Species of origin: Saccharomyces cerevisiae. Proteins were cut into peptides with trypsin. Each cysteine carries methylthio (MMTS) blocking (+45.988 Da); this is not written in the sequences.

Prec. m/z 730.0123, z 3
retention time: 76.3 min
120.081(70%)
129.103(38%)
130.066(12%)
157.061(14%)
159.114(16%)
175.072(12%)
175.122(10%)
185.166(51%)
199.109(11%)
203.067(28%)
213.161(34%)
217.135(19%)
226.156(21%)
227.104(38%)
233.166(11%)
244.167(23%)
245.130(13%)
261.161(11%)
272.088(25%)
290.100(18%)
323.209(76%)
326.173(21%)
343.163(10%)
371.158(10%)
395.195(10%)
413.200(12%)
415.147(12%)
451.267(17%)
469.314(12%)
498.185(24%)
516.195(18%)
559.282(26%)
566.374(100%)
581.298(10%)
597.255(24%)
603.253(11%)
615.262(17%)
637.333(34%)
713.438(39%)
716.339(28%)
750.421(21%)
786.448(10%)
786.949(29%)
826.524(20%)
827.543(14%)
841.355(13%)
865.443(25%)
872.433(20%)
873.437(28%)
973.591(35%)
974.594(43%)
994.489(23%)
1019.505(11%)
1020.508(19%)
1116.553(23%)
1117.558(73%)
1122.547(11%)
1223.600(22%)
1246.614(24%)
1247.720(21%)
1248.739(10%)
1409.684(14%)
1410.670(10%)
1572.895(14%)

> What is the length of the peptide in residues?
Peptide length = 18 residues.

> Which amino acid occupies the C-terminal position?
Arginine, written R.

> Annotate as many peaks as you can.
175.122 y_1
451.267 y_3
637.333 y_5
750.421 y_6
865.443 y_7
994.489 y_8
1122.547 y_9
1223.600 y_10
1409.684 y_11
203.067 b_2
290.100 b_3
272.088 b_3-H2O
371.158 b_4-H2O
175.072 a_2
120.081 immonium F

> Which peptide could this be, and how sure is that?
SDSVFDKWTQEDLADYLR (almost certain)